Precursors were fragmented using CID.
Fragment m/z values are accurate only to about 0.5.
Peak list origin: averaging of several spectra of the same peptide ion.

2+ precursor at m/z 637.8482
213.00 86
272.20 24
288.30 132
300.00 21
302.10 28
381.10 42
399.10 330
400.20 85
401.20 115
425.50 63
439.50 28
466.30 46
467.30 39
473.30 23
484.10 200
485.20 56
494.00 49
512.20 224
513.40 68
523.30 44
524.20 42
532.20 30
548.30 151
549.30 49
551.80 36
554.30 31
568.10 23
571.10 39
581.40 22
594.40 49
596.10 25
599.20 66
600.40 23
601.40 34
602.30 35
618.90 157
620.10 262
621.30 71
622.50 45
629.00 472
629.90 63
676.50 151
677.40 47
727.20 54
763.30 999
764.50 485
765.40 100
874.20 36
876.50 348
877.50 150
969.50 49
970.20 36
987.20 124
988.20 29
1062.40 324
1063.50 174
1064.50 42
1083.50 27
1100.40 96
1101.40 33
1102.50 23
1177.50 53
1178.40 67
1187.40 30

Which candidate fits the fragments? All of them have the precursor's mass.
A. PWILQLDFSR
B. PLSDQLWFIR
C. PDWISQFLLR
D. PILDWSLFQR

Answer: C

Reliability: very strong
Identified fragments:
213.00 → b(2)
288.30 → y(2)
381.10 → b(3)-H2O
399.10 → b(3)
400.20 → b(3) isotope
401.20 → y(3)
484.10 → a(4)
512.20 → b(4)
548.30 → y(4)
549.30 → y(4) isotope
599.20 → b(5)
629.00 → parent-H2O++
676.50 → y(5)
677.40 → y(5) isotope
727.20 → b(6)
763.30 → y(6)
874.20 → b(7)
876.50 → y(7)
877.50 → y(7) isotope
969.50 → b(8)-H2O
1062.40 → y(8)
1063.50 → y(8) isotope
1083.50 → b(9)-NH3
1100.40 → b(9)
1101.40 → b(9) isotope
1177.50 → y(9)